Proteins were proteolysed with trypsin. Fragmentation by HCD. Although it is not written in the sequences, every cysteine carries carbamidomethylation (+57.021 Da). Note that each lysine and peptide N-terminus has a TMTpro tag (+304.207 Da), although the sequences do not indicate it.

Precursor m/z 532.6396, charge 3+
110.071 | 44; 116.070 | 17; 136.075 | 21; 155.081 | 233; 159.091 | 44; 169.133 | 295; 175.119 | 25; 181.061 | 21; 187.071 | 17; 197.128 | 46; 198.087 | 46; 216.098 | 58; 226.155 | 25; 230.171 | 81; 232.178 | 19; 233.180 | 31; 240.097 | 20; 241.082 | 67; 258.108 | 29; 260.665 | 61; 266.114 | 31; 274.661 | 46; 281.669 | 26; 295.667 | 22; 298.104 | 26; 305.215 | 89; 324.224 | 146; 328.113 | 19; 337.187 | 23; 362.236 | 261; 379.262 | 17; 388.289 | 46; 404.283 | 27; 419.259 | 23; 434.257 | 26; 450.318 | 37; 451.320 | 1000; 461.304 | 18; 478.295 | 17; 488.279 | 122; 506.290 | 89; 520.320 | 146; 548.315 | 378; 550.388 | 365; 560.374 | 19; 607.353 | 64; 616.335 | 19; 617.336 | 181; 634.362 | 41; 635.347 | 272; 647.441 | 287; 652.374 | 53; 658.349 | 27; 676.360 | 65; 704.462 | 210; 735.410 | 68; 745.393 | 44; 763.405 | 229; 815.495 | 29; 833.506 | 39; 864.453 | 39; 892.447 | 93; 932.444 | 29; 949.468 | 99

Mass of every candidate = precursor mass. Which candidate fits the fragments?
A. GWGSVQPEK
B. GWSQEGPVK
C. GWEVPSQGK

B, that is, GWSQEGPVK. Totals of matched b and y ions: 3 for A, 12 for B and 3 for C.

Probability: 99%
Ion assignments:
451.320: y1
548.315: b2
550.388: y2
169.133: int(PV-CO)
647.441: y3
635.347: b3
362.236: b1
155.081: int(GP)
763.405: b4
704.462: y4
617.336: b3-H2O
324.224: y3++
520.320: a2
949.468: b6
892.447: b5
305.215: whole tag
735.410: a4
607.353: a3
216.098: int(SQ)
197.128: int(PV)
198.087: int(SQ-H2O)
159.091: imm. W
745.393: b4-H2O
833.506: y5
864.453: a5
932.444: b6-NH3
258.108: int(QE)
815.495: y5-H2O
240.097: int(QE-H2O)
187.071: int(EG)